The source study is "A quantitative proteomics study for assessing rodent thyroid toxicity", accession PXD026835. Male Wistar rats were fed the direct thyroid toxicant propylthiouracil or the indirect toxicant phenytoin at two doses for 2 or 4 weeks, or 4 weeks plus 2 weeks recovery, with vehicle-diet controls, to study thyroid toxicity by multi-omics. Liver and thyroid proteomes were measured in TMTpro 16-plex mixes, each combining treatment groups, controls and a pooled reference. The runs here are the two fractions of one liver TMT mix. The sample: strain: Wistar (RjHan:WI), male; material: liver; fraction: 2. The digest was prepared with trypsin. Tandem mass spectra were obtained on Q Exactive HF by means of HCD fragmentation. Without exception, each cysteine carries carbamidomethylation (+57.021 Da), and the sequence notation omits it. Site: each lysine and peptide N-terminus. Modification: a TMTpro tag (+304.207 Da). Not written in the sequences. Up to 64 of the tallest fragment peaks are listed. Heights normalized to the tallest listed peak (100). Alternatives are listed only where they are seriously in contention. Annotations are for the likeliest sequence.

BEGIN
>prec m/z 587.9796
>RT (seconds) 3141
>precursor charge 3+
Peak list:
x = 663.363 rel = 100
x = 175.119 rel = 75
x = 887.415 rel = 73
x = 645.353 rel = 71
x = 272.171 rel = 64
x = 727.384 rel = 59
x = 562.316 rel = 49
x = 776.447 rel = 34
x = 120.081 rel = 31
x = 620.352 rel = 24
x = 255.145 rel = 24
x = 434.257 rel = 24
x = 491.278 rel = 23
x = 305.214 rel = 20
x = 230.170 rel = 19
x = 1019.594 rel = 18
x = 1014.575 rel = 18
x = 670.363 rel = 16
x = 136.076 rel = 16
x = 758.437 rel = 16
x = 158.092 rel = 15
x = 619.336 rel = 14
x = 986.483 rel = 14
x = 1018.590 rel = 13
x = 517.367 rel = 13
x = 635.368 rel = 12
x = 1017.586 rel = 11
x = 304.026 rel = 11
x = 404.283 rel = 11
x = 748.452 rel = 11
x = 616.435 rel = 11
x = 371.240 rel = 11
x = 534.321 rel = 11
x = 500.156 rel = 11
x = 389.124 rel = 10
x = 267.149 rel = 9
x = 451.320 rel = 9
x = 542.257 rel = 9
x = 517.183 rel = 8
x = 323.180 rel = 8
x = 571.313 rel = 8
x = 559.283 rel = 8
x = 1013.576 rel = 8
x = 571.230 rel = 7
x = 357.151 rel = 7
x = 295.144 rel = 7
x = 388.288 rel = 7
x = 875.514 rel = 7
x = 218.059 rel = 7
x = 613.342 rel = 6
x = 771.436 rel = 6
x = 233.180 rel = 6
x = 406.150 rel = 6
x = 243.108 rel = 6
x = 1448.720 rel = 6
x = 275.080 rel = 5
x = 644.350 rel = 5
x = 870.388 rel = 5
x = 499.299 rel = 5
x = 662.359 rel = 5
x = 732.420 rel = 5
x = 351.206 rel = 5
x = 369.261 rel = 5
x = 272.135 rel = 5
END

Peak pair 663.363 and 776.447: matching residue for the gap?
With a residue mass of 113.084, leucine or isoleucine (L/I) matches the gap of 113.084.

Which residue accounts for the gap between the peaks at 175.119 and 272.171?
Delta = 97.052; match: proline (P) (residue mass 97.053).

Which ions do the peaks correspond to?
y1 at 175.12; y2 at 272.17; y3 at 371.24; y4 at 499.30; y5 at 613.34; y6 at 670.36; y7 at 727.38; y8 at 887.42; y9 at 986.48; b1 at 434.26; b2 at 491.28; b3 at 562.32; b4 at 663.36; b5 at 776.45; b6 at 875.51; y1-NH3 at 158.09; y2-NH3 at 255.15; y8-NH3 at 870.39; b4-H2O at 645.35; b5-H2O at 758.44; a3 at 534.32; a4 at 635.37; a5 at 748.45; internal CG at 218.06; internal NQ at 243.11; internal CGG at 275.08; internal GGNQ at 357.15; internal CGGN at 389.12; intact tag at 305.21

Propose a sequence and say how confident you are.
  EGATLVCGGNQVPR	confident, 99%